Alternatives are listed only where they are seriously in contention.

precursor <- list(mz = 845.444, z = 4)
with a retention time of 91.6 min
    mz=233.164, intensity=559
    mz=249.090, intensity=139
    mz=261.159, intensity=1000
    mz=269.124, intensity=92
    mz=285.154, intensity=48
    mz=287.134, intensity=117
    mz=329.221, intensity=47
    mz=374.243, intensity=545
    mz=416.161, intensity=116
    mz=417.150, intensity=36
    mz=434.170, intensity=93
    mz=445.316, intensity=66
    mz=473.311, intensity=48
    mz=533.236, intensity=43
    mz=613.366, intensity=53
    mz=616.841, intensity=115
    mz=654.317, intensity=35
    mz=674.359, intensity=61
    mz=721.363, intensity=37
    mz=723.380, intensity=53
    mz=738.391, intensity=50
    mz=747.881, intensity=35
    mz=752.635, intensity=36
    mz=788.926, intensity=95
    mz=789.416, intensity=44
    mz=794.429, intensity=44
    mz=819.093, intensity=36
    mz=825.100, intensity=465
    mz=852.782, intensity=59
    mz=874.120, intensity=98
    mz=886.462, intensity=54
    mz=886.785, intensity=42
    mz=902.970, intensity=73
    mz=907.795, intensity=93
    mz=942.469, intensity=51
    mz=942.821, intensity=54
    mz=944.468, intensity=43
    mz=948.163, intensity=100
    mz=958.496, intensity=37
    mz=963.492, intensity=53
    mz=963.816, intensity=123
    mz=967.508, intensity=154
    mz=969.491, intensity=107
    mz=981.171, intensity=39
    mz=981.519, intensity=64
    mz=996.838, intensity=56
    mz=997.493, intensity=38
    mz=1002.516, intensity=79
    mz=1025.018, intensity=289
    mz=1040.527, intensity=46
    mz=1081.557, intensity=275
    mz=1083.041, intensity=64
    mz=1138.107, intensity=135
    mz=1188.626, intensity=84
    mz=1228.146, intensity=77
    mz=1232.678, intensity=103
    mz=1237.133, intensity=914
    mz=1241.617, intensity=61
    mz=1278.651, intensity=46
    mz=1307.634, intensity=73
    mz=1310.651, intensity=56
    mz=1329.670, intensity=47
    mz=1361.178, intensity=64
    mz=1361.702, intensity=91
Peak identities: {"1232.678": "y11", "616.841": "y11^2", "674.359": "y12^2", "738.391": "y13^2", "788.926": "y14^2", "902.970": "y16^2", "967.508": "y17^2", "1025.018": "y18^2", "1081.557": "y19^2", "721.363": "y19^3", "1138.107": "y20^2", "1188.626": "y21^2", "1237.133": "y22^2", "825.100": "y22^3", "1310.651": "y23^2", "874.120": "y23^3", "1361.178": "y24^2", "907.795": "y24^3", "969.491": "y26^3", "1002.516": "y27^3", "261.159": "b2", "374.243": "b3", "473.311": "b4", "1329.670": "y12-H2O", "958.496": "y17-H2O^2", "1228.146": "y22-H2O^2", "233.164": "a2", "445.316": "a4", "249.090": "int(TM[+15.9949])", "269.124": "int(GQT-H2O)", "285.154": "int(VGQ)", "287.134": "int(GQT)", "434.170": "int(GQTM[+15.9949])"}
First choice: FLLVGQTM[+15.9949]PTLLDEDLTKDGIEALSSRPFR
Conf.: 0.99
Formula: C150H244N38O48S | Cleavages seen: 16 of 29 | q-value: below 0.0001 | Measured neutral mass: 3377.747 Da | Stretches of unproven order: F1-L2, G5-Q6, D15-L16, G20-R30

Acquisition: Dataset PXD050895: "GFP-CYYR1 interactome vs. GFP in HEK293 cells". Organism(s): Homo sapiens. The sample: strain: HEK293; material: cell lysate; extract: GFP-Trap affinity pull-down. The proteins had been digested by trypsin. Recorded with HCD fragmentation (instrument: Q Exactive HF-X).